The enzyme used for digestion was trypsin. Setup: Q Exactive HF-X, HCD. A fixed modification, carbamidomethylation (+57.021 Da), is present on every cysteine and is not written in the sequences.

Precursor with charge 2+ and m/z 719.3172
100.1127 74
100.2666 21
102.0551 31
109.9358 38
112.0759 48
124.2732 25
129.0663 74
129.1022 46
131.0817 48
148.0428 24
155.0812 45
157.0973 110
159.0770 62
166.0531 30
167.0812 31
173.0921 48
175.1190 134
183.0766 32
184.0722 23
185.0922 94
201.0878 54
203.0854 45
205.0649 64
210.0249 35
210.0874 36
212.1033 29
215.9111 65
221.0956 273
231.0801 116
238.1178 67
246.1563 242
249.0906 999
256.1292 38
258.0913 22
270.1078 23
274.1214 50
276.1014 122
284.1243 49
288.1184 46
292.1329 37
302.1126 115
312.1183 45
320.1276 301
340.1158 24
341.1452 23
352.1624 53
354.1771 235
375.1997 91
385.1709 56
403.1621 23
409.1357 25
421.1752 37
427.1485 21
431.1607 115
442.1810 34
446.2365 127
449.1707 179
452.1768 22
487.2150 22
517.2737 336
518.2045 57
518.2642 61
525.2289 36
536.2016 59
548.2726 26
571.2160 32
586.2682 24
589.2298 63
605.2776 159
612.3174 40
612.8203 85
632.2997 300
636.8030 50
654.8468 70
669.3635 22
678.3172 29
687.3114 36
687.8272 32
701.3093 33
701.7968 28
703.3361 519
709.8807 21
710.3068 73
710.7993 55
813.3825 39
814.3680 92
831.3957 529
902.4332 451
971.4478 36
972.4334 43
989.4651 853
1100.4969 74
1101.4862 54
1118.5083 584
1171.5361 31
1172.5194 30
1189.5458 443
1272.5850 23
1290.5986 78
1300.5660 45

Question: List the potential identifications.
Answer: M(+15.99)TAESAQADAAEAR
Estimated confidence: 99%

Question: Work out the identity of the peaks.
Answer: 102.06 is immonium E; 131.08 is int(SA-28); 155.08 is int(TA-18); 159.08 is int(SA); 173.09 is int(TA); 175.12 is y1; 183.08 is int(AE-18); 185.09 is b2-64; 201.09 is int(AE); 221.10 is a2; 231.08 is b2-18; 246.16 is y2; 249.09 is b2; 256.13 is b3-64; 270.11 is int(AES-18); 288.12 is int(AES); 292.13 is a3; 320.13 is b3; 375.20 is y3; 385.17 is b4-64; 421.18 is a4; 431.16 is b4-18; 446.24 is y4; 449.17 is b4; 517.27 is y5; 536.20 is b5; 586.27 is y12-18^2; 589.23 is b6-18; 632.30 is y6; 703.34 is y7; 710.31 is parent-18^2; 710.80 is parent-17^2; 813.38 is y8-18; 814.37 is y8-17; 831.40 is y8; 902.43 is y9; 971.45 is y10-18; 972.43 is y10-17; 989.47 is y10; 1100.50 is y11-18; 1101.49 is y11-17; 1118.51 is y11; 1171.54 is y12-18; 1172.52 is y12-17; 1189.55 is y12; 1272.59 is y13-18; 1290.60 is y13